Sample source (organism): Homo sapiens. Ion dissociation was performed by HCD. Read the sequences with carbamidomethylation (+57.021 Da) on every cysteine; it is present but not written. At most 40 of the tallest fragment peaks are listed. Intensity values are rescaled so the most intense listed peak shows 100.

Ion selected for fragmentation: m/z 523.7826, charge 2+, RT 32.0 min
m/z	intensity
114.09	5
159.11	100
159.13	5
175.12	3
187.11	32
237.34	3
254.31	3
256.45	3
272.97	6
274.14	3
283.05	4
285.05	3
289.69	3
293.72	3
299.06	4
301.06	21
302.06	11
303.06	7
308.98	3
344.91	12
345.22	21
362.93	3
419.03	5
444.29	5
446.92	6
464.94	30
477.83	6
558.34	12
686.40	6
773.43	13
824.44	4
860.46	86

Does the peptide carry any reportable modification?
No, none to report.

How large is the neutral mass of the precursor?
Computed: 1045.551 Da. Method: (m/z − 1.00728) × 2.

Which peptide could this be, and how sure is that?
{"SVSSQNVGLR": 0.99}

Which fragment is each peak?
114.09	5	unknown
159.11	100	a2
159.13	5	unknown
175.12	3	y1
187.11	32	b2
237.34	3	unknown
254.31	3	unknown
256.45	3	unknown
272.97	6	unknown
274.14	3	b3
283.05	4	unknown
285.05	3	unknown
289.69	3	unknown
293.72	3	unknown
299.06	4	unknown
301.06	21	unknown
302.06	11	unknown
303.06	7	unknown
308.98	3	unknown
344.91	12	unknown
345.22	21	y3
362.93	3	unknown
419.03	5	unknown
444.29	5	y4
446.92	6	unknown
464.94	30	unknown
477.83	6	unknown
558.34	12	y5
686.40	6	y6
773.43	13	y7
824.44	4	unknown
860.46	86	y8

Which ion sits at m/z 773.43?
Assignment for m/z 773.43: y7, i.e. the last 7 residues (SQNVGLR), charge 1+.

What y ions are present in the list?
y1, y3, y4, y5, y6, y7 and y8.

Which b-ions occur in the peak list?
b2 and b3.